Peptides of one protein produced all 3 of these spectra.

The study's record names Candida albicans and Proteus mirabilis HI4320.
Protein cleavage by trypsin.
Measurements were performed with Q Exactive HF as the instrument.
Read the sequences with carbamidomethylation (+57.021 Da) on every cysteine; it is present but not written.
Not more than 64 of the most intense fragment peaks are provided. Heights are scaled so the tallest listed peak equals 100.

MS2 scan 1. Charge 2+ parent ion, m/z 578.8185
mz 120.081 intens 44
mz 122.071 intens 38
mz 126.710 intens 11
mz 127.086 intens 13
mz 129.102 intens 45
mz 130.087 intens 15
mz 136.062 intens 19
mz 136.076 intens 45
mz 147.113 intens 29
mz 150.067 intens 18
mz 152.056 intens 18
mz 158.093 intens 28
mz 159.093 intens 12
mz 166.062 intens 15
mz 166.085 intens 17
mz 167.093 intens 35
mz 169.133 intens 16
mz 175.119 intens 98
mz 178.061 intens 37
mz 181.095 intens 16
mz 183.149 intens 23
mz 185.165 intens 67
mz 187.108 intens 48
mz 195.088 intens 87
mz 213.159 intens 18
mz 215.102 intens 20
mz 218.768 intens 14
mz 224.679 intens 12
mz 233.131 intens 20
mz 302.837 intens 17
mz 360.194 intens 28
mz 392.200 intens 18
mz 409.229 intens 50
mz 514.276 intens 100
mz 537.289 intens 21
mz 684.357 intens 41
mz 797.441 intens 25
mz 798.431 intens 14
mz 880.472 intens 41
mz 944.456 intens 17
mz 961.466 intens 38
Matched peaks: 120.081 [imm(F)], 158.093 [y1-NH3], 175.119 [y1], 185.165 [a2], 213.159 [b2], 360.194 [b3], 392.200 [y3-NH3], 409.229 [y3], 537.289 [y4], 684.357 [y5], 797.441 [y6], 880.472 [y7-CH4SO]
Matches: {"LVM(+15.99)LFQPHR": "very high"}

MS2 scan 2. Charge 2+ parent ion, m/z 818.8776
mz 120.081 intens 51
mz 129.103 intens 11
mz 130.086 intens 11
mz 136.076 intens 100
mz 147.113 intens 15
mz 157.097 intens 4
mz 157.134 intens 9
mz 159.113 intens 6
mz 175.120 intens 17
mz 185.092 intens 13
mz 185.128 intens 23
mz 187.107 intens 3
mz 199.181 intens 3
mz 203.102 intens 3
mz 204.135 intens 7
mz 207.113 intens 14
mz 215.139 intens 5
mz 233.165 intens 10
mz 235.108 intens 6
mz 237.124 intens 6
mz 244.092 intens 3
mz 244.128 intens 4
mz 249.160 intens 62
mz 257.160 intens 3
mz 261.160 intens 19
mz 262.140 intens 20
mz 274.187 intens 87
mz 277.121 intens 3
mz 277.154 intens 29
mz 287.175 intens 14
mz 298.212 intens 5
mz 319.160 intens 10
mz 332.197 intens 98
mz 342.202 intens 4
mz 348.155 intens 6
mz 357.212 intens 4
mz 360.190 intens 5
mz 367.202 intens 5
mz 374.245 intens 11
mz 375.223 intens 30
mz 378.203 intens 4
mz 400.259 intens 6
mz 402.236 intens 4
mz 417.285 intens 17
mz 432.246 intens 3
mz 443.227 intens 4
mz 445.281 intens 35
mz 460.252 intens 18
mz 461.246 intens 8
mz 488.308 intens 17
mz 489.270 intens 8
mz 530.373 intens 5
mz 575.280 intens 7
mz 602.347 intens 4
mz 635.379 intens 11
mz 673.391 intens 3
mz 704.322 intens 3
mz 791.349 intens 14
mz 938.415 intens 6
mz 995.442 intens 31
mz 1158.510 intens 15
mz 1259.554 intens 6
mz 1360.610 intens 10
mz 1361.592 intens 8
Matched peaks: 120.081 [imm(F)], 136.076 [imm(Y)], 175.120 [y1], 185.092 [int TT-H2O], 203.102 [int TT], 207.113 [int FS-CO], 215.139 [int IT], 235.108 [int FS], 249.160 [a2], 257.160 [y2-NH3], 274.187 [y2], 277.154 [b2], 360.190 [b3-H2O], 378.203 [b3], 443.227 [y4-NH3], 460.252 [y4], 461.246 [b4-H2O], 575.280 [y5], 704.322 [y6], 791.349 [y7], 938.415 [y8], 995.442 [y9], 1158.510 [y10], 1259.554 [y11], 1360.610 [y12]
Matches: {"YITTYGFSEDADVR": "very high"}

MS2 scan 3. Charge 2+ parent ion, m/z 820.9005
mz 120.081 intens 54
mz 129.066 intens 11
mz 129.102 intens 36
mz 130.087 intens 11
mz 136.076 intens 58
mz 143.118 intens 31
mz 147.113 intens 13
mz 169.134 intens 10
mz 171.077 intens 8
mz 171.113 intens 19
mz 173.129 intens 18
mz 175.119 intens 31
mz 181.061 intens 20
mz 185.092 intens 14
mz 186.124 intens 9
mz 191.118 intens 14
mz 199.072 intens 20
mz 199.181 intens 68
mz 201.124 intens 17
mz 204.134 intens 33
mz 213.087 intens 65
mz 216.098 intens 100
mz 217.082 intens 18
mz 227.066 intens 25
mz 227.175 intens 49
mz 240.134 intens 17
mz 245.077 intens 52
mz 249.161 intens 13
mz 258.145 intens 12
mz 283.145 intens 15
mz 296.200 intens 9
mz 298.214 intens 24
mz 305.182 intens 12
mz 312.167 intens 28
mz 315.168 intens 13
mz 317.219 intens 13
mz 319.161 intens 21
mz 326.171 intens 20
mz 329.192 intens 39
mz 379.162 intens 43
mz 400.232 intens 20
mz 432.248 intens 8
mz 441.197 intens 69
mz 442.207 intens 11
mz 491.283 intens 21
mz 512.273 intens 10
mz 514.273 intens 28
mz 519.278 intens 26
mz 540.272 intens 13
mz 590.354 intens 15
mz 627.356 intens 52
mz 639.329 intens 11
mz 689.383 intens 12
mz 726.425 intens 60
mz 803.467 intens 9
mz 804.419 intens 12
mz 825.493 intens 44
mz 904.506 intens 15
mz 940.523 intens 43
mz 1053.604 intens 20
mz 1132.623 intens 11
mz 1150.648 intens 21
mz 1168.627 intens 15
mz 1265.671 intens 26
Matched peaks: 175.119 [y1], 217.082 [a2], 227.066 [b2-H2O], 245.077 [b2], 312.167 [y3-NH3], 326.171 [int PDL], 329.192 [y3], 400.232 [y4], 441.197 [int PDLD], 514.273 [y5], 627.356 [y6], 726.425 [y7], 825.493 [y8], 940.523 [y9], 1053.604 [y10], 1168.627 [y11]
Matches: {"EDMPDLDVVLNAPGR": "very high"}

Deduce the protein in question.
UDP-N-acetylmuramate--L-alanine ligase (murC, B4F110, Proteus mirabilis).

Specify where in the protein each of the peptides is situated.
YITTYGFSEDADVR (246-259), EDMPDLDVVLNAPGR (277-291), LVMLFQPHR (375-383).

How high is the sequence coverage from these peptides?
That is 38 of 487 residues, so 8%.